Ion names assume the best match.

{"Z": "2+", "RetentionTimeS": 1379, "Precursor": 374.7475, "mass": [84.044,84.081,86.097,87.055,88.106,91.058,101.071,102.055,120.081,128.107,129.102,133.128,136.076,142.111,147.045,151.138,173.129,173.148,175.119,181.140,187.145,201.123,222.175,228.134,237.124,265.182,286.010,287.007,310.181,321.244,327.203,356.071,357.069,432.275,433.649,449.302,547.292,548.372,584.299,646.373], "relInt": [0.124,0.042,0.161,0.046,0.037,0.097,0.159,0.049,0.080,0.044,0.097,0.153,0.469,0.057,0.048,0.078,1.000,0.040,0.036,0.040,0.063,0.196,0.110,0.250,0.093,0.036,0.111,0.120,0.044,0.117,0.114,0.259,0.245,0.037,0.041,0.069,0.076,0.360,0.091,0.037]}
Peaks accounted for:
- y1, 151.138
- y2, 222.175
- y3, 321.244
- y4, 449.302
- y5, 548.372
- b2, 201.123
- y1-H2O, 133.128
- y4-NH3, 432.275
- a2, 173.129
- internal-VVQ, 327.203
- imm(Q-NH3), 84.044
- imm(Q), 101.071
Best candidate: TVVQVAK(+4)
How sure: 99%
Could also be: nothing close
Modifications: a SILAC label on K7
Molecular formula: C33H57[2H]4N9O10
Theoretical neutral mass: 747.4792 Da
Precursor error: +1.6 ppm
Matched intensity: 47%
Bonds covered: 5 of 6
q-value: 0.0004
Protein match: Chitinase domain-containing protein 1 (CHID1, Q9BWS9)
Protein's organism: Homo sapiens
Observed mass: 747.480 Da

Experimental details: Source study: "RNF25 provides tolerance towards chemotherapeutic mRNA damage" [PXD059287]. Organism: Homo sapiens. Conditions of this sample: strain: HAP1; material: cells; dose: 5 µM; time: 4 hours; extract: diGly (ubiquitin remnant) peptide enrichment. The peptides come from proteins digested with trypsin. Tandem mass spectra were obtained on Q Exactive Plus by means of HCD fragmentation.